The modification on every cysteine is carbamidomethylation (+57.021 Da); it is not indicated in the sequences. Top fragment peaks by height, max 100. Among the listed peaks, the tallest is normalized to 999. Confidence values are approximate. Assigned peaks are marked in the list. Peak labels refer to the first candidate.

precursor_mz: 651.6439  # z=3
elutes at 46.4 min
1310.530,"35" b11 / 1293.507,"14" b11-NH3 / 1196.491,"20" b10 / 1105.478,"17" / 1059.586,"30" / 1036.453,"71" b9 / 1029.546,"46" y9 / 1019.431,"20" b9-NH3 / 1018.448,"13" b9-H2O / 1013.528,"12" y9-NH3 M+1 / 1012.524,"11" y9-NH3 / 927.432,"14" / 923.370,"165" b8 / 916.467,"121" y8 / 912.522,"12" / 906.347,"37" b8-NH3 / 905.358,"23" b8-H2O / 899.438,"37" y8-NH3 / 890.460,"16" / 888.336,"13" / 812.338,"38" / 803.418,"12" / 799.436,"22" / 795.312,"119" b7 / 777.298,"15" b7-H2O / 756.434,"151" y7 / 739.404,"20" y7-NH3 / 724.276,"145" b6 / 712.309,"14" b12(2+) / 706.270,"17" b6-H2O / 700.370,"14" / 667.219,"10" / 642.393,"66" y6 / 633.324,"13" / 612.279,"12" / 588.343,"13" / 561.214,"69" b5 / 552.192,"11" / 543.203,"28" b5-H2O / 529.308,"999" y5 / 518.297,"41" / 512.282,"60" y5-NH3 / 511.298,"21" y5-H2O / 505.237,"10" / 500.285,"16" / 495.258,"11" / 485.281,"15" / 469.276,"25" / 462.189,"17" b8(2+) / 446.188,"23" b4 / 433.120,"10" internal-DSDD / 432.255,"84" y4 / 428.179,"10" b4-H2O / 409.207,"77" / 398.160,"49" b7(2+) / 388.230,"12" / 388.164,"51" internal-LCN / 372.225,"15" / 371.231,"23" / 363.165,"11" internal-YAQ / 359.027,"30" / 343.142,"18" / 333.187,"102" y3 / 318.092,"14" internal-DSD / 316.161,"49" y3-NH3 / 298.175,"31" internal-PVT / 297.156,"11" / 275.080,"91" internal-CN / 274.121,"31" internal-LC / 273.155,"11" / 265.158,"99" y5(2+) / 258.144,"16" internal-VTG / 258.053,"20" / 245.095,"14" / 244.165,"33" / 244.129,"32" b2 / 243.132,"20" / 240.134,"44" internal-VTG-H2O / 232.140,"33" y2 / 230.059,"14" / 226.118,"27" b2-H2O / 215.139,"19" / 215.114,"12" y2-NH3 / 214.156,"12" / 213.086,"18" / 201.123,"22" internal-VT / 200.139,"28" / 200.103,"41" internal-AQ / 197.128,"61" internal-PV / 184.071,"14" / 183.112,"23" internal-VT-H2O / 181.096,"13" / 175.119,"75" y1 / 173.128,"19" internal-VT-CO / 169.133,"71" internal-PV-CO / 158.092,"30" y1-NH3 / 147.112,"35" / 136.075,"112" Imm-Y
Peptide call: KDSDDYAQLCNIPVTGR with an M+1 precursor (0.90)
Molecular formula: C81H130N24O30S; Bond coverage: 14 of 16; Protein match: Latent-transforming growth factor beta-binding protein 1 (LTBP1, Q14766); Location: 1568-1584; Measured neutral mass: 1951.910 Da (M+1 peak); Stretches of unproven order: K1-D2, S3-D4

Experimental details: The sample was prepared from Homo sapiens. Sample details: clinical group: rheumatoid arthritis; material: CD8+ T cells; method: LC-MS/MS Q Exactive. Fragmentation was done with HCD.